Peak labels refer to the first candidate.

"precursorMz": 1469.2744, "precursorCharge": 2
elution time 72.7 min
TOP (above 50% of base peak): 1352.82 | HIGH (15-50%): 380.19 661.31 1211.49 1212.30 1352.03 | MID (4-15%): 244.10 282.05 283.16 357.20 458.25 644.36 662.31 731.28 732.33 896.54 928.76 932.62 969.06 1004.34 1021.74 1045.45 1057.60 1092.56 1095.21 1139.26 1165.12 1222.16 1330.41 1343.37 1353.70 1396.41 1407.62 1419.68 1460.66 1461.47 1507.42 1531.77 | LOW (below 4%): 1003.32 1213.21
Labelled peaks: y2 (244.10) | y3 (357.20) | y4 (458.25) | y5 (644.36) | y6 (731.28) | y19(2+) (1021.74) | y23(2+) (1211.49) | y26(2+) (1352.03) | b18(2+) (932.62) | precursor-17(2+) (1460.66)
Plausible peptides:
- FSPPSPPGKPVVTDITENAATVSWTLPK via the M+1 peak (confidence 0.20)
- FSPPSPPGKPVVTDITEN(+0.98)AATVSWTLPK (confidence 0.05)
- something unlisted (confidence 0.75)
Precursor neutral mass: 2936.534 Da (M+1 peak)

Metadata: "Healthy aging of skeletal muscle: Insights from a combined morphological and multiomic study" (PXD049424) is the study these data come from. The sample under study is from Homo sapiens. The sample: material: skeletal muscle biopsy; clinical group: healthy (no neuromuscular disorder); extract: whole tissue protein lysate, tryptic digest. Digestion of the proteins employed trypsin. Fragmentation by HCD; spectra measured on Orbitrap Fusion Lumos. Fragment masses are of low resolution, good to about 0.5 m/z.